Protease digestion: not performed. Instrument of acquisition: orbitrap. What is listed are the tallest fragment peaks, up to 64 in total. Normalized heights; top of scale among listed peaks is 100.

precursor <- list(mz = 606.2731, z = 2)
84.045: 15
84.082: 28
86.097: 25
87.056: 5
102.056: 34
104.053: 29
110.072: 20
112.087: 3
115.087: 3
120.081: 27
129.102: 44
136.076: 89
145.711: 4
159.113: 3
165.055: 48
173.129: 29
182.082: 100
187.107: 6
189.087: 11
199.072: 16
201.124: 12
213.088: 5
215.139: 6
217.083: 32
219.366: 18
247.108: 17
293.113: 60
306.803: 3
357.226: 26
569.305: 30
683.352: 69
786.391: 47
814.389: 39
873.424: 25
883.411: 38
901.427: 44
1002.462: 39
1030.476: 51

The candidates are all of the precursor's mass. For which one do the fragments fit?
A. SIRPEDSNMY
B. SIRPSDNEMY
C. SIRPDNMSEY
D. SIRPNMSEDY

C, namely SIRPDNMSEY.

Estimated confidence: near certain, 99%
Peak assignments:
imm. E-H2O	84.045
imm. L/I	86.097
imm. N	87.056
imm. E	102.056
imm. M	104.053
imm. R-NH3	112.087
imm. Y	136.076
a2	173.129
y1	182.082
internal SE-CO	189.087
internal SE-H2O	199.072
b2	201.124
internal PD	213.088
internal SE	217.083
y2-H2O	293.113
b3	357.226
b5	569.305
b6	683.352
a7	786.391
b7	814.389
a8	873.424
b8-H2O	883.411
b8	901.427
b9	1030.476